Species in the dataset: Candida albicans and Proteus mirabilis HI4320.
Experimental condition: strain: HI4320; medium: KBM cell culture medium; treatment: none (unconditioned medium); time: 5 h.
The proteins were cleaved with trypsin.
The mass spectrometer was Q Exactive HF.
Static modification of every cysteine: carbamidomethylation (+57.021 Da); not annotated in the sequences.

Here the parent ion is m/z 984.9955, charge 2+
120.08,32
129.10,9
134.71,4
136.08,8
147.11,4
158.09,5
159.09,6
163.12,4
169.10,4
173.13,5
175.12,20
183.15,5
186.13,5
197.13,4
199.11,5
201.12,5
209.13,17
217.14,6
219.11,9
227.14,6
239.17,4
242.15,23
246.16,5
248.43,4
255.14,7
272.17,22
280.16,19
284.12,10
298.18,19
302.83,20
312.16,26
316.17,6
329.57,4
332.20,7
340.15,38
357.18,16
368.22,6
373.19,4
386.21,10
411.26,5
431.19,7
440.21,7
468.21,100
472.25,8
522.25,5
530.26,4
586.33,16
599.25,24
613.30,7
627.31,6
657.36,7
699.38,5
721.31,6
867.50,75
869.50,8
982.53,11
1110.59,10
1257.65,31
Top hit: (-17.03)-QDIQMIFQDPLASLNPR (0.99)
Modified residues: cyclisation to pyroglutamate on the N-terminus
Molecular formula: C87H137N23O27S
Precursor mass error: -0.5 ppm
Matched intensity: 65%
Cleavages seen: 12 of 16
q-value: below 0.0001
From protein: Oligopeptide ABC transporter, ATP-binding protein (oppF, B4EXA6)
Organism: Proteus mirabilis
What each peak is: F immonium = 120.08, y1-NH3 = 158.09, internal SL-CO = 173.13, y1 = 175.12, internal SL = 201.12, internal IQ = 242.15, y2-NH3 = 255.14, y2 = 272.17, a3 = 312.16, b3 = 340.15, internal DIQ = 357.18, internal IQM = 373.19, y3 = 386.21, a4 = 440.21, b4 = 468.21, y5 = 586.33, b5 = 599.25, y6 = 657.36, y8 = 867.50, y9 = 982.53, y10 = 1110.59, y11 = 1257.65